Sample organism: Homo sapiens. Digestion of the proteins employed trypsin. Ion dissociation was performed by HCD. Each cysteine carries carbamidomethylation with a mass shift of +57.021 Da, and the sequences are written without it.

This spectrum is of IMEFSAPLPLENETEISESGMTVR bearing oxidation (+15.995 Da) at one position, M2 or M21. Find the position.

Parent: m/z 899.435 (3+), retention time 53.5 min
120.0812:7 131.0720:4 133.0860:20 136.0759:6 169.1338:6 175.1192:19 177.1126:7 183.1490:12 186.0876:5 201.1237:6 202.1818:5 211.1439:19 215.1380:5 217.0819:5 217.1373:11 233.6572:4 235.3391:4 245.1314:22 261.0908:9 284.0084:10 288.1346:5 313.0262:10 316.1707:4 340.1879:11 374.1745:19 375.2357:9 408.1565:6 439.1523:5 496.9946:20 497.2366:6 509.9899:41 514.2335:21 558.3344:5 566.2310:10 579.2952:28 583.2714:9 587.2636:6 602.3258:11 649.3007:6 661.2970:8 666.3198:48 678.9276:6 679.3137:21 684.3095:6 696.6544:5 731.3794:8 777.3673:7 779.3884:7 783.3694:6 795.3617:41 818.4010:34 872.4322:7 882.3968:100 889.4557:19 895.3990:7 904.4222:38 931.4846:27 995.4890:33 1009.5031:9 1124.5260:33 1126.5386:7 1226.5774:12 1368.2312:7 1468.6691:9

The fragment evidence, y6 at 666.3198, y7 at 795.3617 and y8 at 882.3968, agrees with M21 but not with M2. The modification is assigned to M21: IMEFSAPLPLENETEISESGM(+15.99)TVR.

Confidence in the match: secure
Interpreted peaks:
y1: 175.12
y3: 375.24
y5: 579.30
y6: 666.32
y7: 795.36
y8: 882.40
y9: 995.49
y10: 1124.53
y13: 1468.67
y16^2: 904.42
y18^2: 1009.50
y22^2: 1226.58
b2: 245.13
b3: 374.17
b6: 679.31
b8: 889.46
y6-CH4SO: 602.33
y6-NH3: 649.30
y7-H2O: 777.37
y8-CH4SO: 818.40
y9-CH4SO: 931.48
b6-H2O: 661.30
a2: 217.14
internal PL-CO: 183.15
internal IS: 201.12
internal PL: 211.14
internal SE: 217.08
internal ME: 261.09
internal PLE: 340.19
internal MEF: 408.16
internal PLENE: 583.27
immonium F: 120.08